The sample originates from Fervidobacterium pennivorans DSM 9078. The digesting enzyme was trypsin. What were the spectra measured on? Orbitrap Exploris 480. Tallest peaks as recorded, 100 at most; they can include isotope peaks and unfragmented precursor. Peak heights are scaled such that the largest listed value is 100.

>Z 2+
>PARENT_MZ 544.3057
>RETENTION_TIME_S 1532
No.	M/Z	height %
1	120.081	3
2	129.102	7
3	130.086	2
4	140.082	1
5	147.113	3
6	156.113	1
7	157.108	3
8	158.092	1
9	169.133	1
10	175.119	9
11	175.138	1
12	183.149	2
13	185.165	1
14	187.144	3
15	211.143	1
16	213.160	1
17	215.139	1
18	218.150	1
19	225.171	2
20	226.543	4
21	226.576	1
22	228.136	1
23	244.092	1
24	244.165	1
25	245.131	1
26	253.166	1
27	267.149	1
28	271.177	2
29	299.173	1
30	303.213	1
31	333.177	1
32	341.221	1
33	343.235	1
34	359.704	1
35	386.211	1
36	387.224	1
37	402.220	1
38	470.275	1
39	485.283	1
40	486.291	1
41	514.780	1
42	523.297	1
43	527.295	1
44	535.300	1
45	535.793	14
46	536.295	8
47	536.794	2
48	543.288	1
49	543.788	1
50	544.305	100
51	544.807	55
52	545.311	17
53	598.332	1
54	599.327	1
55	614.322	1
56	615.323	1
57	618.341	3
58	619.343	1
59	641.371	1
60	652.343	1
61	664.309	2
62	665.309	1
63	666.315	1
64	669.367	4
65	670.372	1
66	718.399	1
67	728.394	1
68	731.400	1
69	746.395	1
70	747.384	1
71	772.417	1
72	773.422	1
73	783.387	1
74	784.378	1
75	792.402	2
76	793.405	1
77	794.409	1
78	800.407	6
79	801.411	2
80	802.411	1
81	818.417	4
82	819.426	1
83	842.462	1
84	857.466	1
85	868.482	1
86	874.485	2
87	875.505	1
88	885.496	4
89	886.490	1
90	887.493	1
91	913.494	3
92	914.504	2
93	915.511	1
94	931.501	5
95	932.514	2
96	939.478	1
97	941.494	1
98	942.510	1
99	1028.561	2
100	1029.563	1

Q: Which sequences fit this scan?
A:
  RIAEGAAMIR - 0.99

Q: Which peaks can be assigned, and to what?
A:
544.305	parent(2+)
544.807	parent(2+)+i
545.311	parent(2+)+2i
535.793	parent-17(2+)
175.119	y1
536.295	parent-17(2+)+i
800.407	b8
931.501	y9
818.417	y8
885.496	a9
669.367	b7
618.341	y6
157.108	y1-18
913.494	b9
914.504	b9+i
801.411	b8+i
536.794	parent-17(2+)+2i
271.177	y2-17
158.092	y1-17
535.300	parent-18(2+)
747.384	y7
470.275	b4
772.417	a8
819.426	y8+i
670.372	b7+i
598.332	b6
783.387	b8-17
652.343	b7-17
619.343	y6+i
641.371	a7
402.220	y3-17
802.411	b8+2i
253.166	b2-17
915.511	b9+2i
773.422	a8+i
527.295	b5
245.131	internal-MI

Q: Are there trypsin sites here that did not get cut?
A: 1, located after R1.